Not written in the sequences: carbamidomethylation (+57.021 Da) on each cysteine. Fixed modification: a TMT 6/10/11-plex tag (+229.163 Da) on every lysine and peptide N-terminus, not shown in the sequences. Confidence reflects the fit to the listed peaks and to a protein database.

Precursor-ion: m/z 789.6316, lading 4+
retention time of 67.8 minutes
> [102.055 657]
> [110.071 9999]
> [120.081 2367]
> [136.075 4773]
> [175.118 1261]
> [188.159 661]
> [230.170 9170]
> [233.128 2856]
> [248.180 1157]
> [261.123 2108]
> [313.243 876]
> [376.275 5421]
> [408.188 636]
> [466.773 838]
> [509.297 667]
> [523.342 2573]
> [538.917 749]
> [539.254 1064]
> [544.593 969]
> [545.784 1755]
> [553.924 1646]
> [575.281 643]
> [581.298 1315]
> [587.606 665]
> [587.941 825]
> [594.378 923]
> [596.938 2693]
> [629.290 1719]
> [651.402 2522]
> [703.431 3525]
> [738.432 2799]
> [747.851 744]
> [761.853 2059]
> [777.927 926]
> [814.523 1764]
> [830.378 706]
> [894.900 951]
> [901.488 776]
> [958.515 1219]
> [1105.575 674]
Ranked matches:
1. DTEKCACSNHEPYFGYSGAFK (99%)
Theoretical neutral mass: 3154.5097 Da; Precursor mass error: -3.9 ppm; Cleavages seen: 10 of 20; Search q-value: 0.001; Protein match: Serotransferrin (TF, A0ABI7XZV6); Observed mass: 3154.497 Da
Fragment matches: 110.071 = imm. H, 230.170 = tag ion, 376.275 = y1, 136.075 = imm. Y, 233.128 = int. PY-CO, 738.432 = y5, 523.342 = y2, 651.402 = y4, 120.081 = imm. F, 261.123 = int. PY, 958.515 = y7, 594.378 = y3, 466.773 = b4^2, 901.488 = y6, 1105.575 = y8, 102.055 = imm. E, 575.281 = b3, 408.188 = int. PYF

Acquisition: The sample was obtained from Felis catus. Sample conditions: material: serum. For digestion, trypsin was used. Which instrument? Q Exactive.